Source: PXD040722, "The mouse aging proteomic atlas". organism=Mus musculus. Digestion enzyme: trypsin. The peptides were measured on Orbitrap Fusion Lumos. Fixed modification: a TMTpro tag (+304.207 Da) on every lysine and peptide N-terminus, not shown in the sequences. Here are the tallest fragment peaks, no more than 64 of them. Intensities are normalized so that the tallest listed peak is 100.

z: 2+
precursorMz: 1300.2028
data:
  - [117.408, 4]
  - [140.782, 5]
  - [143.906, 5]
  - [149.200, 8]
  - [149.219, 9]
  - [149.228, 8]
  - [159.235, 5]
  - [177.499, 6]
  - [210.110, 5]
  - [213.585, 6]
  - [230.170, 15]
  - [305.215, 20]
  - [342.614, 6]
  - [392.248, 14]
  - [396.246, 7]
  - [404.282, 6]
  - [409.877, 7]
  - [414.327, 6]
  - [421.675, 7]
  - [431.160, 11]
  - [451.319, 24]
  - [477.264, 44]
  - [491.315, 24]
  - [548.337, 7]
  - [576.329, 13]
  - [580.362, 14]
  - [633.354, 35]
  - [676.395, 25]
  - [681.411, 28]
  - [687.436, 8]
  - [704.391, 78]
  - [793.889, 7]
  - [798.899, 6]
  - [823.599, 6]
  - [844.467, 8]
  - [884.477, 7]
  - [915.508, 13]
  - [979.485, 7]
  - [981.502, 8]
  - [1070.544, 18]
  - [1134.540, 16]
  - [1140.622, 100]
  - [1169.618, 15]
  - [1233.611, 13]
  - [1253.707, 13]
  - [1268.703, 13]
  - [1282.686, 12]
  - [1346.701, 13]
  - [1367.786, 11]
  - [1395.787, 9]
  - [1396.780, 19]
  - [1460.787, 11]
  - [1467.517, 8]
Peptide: GDVGAPM(ox)ADVILPGAAYTEK, likely, 80%; GDVGAP(ox)MADVILPGAAYTEK, unlikely, 20%
Protein match: NADH-ubiquinone oxidoreductase 75 kDa subunit, mitochondrial (Ndufs1, Q91VD9)
Residues: 573-592
Species: Mus musculus
Peak annotations for the leading candidate: 305.22 -> tag ion, 431.16 -> internal PM(ox)AD, 451.32 -> y1, 477.26 -> b2, 548.34 -> a3, 576.33 -> b3, 580.36 -> y2, 633.35 -> b4, 676.40 -> a5, 681.41 -> y3, 704.39 -> b5, 844.47 -> y4, 884.48 -> b7-CH4SO, 915.51 -> y5, 1070.54 -> b9-CH4SO, 1134.54 -> b9, 1140.62 -> y8, 1169.62 -> b10-CH4SO, 1233.61 -> b10, 1253.71 -> y9, 1346.70 -> b11, 1395.79 -> b12-CH4SO